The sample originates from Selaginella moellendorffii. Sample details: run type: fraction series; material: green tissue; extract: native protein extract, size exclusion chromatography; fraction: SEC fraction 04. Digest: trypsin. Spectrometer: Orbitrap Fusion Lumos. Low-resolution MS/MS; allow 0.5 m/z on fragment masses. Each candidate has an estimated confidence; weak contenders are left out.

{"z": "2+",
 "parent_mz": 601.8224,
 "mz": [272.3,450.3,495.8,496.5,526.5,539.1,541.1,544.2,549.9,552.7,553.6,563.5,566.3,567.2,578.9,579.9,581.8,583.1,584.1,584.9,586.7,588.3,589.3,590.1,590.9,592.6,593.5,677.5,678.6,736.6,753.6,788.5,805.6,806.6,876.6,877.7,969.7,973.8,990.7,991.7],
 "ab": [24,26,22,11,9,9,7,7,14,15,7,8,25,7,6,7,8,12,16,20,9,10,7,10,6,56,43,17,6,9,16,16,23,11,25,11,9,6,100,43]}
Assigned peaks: 450.3 -> y4, 563.5 -> y5, 677.5 -> y6, 805.6 -> y7, 876.6 -> y8, 990.7 -> y9, 495.8 -> y9(2+), 552.7 -> y10(2+), 526.5 -> b5, 753.6 -> b7, 969.7 -> b9, 788.5 -> y7-NH3, 736.6 -> b7-NH3, 592.6 -> precursor-H2O(2+), 678.6 -> y6 isotope, 806.6 -> y7 isotope, 877.7 -> y8 isotope, 991.7 -> y9 isotope
Proposed sequence: VINAQNISESK
Match confidence: high, 99%
Alternative assignments: none close
PTMs: none; Chemical formula: C50H87N15O19; Intensity explained: 61%; Bond coverage: 8 of 10; Precursor neutral mass: 1201.630 Da; Residues the ladder does not order: S8-E9, S10-K11